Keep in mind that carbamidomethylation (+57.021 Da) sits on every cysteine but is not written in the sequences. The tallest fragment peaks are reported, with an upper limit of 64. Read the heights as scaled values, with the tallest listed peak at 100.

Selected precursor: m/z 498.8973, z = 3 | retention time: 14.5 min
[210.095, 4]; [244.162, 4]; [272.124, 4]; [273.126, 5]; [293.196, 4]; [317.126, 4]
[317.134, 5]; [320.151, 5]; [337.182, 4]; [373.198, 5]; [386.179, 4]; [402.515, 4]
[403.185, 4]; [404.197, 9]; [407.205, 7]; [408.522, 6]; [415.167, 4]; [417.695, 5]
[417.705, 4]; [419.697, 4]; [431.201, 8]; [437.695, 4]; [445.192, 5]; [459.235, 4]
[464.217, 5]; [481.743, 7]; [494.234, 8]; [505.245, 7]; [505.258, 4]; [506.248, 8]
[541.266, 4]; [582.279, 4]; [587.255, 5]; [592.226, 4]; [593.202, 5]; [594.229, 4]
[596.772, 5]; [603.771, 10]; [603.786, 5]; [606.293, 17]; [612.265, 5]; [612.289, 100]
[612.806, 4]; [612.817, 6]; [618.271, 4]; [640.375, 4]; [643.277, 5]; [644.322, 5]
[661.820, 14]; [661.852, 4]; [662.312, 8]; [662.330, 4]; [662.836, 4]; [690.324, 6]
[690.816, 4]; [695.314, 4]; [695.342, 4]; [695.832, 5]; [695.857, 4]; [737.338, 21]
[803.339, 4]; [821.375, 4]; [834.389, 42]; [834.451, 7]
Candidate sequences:
* DGVCTKPMTTCPK | high
Modified residues: only the fixed ones
Molecular formula: C60H103N17O21S3
Calculated mass: 1493.6677 Da
Precursor error: +1.6 ppm
Backbone bonds with an ion: 10 of 12
Source protein: Mucin-5AC (MUC5AC, P98088)
Protein positions: 694-706
Order taken from the database: C4-T5, P12-K13
Fragment ions:
244.162  y2+
404.197  y3+
505.245  y4+
606.293  y5+
737.338  y6+
834.389  y7+
417.695  y7++
481.743  y8++
612.289  y10++
408.522  y10+++
661.820  y11++
690.324  y12++
272.124  b3+
445.192  b8++
603.771  y10-NH3++
643.277  b6-H2O+
317.126  internal-GVC

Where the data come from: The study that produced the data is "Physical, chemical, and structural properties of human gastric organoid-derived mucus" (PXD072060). The study's record names Homo sapiens and Sus scrofa domesticus. Protease for the digest: trypsin. Mass spectrometer: Bruker Daltonics timsTOF series.